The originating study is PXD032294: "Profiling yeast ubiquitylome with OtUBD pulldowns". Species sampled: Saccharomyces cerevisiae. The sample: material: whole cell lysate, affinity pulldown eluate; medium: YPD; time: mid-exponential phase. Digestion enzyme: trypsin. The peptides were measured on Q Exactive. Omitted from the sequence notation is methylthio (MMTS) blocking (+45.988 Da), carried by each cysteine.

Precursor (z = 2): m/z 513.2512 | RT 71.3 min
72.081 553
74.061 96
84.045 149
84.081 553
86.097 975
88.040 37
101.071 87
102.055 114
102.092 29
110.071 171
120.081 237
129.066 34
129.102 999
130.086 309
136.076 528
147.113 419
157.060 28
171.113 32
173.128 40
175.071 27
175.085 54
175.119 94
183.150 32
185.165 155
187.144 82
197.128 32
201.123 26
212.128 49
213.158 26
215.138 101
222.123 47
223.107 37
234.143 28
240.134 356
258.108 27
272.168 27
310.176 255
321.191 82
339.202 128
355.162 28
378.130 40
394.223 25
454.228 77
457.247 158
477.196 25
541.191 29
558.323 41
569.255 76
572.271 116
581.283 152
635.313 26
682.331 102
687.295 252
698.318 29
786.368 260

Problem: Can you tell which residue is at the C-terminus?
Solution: Lysine, written K.

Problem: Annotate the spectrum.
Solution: y1 +K (147.113); y2 +Y (310.176); y3 +F (457.247); y4 +D (572.271); y5 +D (687.295); y6 +V (786.368); b2 +[Gln->pyro-Glu]-QK (240.134); b3 +V (339.202); b4 +D (454.228); b5 +D (569.255); y1-18 (129.102); y1-17 (130.086); b2-18 (222.123); b2-17 (223.107); b3-18 (321.191); b6-18 (698.318); a1 (84.045); internal DDF (378.130); internal VDDF (477.196); internal DDFY (541.191); V immonium (72.081); K-17 immonium (84.081); D immonium (88.040); Q immonium (101.071); F immonium (120.081); Y immonium (136.076)

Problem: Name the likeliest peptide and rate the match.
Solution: [Gln->pyro-Glu]-QKVDDFYK
Certainty: 99%

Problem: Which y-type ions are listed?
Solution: y1, y2, y3, y4, y5 and y6.

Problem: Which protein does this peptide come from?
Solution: Low-affinity phosphate transporter PHO90 (PHO90, P39535), residues 148 to 155.

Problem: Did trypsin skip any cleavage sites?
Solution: Count: 1. Location: after K2.